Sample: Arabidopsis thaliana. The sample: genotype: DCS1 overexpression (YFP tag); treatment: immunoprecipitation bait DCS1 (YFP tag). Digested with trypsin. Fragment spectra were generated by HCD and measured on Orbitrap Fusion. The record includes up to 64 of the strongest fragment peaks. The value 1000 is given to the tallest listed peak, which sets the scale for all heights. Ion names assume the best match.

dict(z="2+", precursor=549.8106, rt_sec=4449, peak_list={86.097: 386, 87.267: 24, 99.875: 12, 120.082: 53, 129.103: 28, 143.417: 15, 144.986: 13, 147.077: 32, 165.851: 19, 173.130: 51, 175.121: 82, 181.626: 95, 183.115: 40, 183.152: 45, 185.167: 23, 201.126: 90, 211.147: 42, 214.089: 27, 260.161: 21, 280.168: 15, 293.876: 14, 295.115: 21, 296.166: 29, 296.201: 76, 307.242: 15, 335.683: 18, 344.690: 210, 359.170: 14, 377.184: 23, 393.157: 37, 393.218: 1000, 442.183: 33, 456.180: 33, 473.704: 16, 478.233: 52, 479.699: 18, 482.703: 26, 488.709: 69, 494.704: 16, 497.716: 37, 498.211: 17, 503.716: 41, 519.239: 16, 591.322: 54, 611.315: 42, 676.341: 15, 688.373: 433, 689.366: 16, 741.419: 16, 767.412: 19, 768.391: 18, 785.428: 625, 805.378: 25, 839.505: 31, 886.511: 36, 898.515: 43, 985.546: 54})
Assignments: y7²⁺ 393.218 | y7 785.428 | y6 688.373 | immonium L/I 86.097 | y6²⁺ 344.690 | b2 201.126 | y1 175.121 | b3-H2O 296.201 | y9 985.546 | y5 591.322 | y4 478.233 | a2 173.130 | int(LP-CO) 183.152 | y8 898.515 | int(PPLTSD) 611.315 | int(LP) 211.147 | b2-H2O 183.115 | y5²⁺ 296.166 | y3 377.184 | y7-H2O 767.412 | y6-H2O²⁺ 335.683 | y3-H2O 359.170
Likeliest peptide: LSLPPLTSDR, probability 0.99
Molecular formula: C48H83N13O16
Bonds covered: 8 of 9
Neutral mass: 1097.607 Da
Residues the ladder does not order: S8-D9